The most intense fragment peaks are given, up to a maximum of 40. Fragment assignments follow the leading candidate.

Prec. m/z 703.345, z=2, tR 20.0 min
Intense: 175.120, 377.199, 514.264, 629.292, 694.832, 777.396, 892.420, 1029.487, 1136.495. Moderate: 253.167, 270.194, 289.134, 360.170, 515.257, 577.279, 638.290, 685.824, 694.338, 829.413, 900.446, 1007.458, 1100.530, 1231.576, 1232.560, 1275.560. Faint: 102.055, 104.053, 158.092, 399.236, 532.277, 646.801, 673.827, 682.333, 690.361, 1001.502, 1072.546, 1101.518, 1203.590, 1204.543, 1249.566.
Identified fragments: [(175.120, "y(1)"), (377.199, "y(3)"), (577.279, "y(5)"), (690.361, "y(6)"), (777.396, "y(7)"), (892.420, "y(8)"), (1007.458, "y(9)"), (1136.495, "y(10)"), (646.801, "y(11)(2+)"), (270.194, "b(2)"), (399.236, "b(3)"), (514.264, "b(4)"), (629.292, "b(5)"), (829.413, "b(7)"), (900.446, "b(8)"), (1029.487, "b(9)"), (1100.530, "b(10)"), (1231.576, "b(11)"), (158.092, "y(1)-NH3"), (289.134, "y(2)-NH3"), (360.170, "y(3)-NH3"), (1275.560, "y(11)-NH3"), (638.290, "y(11)-NH3(2+)"), (253.167, "b(2)-NH3"), (694.338, "p-H2O(2+)"), (694.832, "p-NH3(2+)"), (102.055, "imm E"), (104.053, "imm M")]
Leading candidate: LREDDSLAEAMR, 0.99
Modified residues: none | Molecular formula: C56H96N18O22S | Calculated monoisotopic mass: 1404.6667 Da | Source protein: CBS domain protein (DVU_2516, Q728T6) | Organism: Nitratidesulfovibrio vulgaris | Order taken from the database: none

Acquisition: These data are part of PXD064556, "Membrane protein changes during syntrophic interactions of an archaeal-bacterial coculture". Organisms in this study: Nitratidesulfovibrio vulgaris str. Hildenborough and Methanococcus maripaludis S2. Sample details: material: whole cells; medium: CCMA medium, anaerobic, 37 °C; time: stationary phase. Digest: trypsin. MS/MS on Orbitrap Exploris 480, fragmentation by HCD.